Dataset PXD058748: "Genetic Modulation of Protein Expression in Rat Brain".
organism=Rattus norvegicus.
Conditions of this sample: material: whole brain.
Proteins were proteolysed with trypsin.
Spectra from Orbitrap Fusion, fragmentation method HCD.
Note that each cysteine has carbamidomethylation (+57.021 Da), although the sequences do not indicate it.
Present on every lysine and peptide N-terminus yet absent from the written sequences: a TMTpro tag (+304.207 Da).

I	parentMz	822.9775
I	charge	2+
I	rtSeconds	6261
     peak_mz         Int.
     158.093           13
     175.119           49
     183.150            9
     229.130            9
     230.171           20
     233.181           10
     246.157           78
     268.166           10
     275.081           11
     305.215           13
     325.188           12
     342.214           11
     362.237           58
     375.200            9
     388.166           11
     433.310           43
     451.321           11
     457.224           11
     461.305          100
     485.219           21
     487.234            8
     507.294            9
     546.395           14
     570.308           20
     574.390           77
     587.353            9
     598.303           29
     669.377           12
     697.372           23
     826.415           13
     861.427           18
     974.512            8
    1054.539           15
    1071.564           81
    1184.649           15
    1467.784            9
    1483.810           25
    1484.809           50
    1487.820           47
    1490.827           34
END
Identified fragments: y1 = 175.119; y2 = 246.157; y3 = 375.200; y5 = 587.353; y8 = 861.427; y9 = 974.512; y10 = 1071.564; y11 = 1184.649; b1 = 362.237; b2 = 461.305; b3 = 574.390; y1-NH3 = 158.093; y2-NH3 = 229.130; y10-NH3 = 1054.539; a2 = 433.310; a3 = 546.395; int PLG = 268.166; int GGC = 275.081; int PLGG = 325.188; int LGGC = 388.166; int PLGGC = 485.219; int PLGGCL = 598.303; whole tag = 305.215
Putative IDs:
1) GVIPLGGCLVEAR | almost certain
Formula: C66[13C]7H126N18[15N]2O20S; Precursor mass error: +3.1 ppm; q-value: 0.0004; From protein: Pleckstrin homology domain-containing family D member 1 (Plekhd1, B1WBU8); Position in protein: 82-94; Species: Rattus norvegicus; Residues whose order the peaks leave open: G6-C8, L9-V10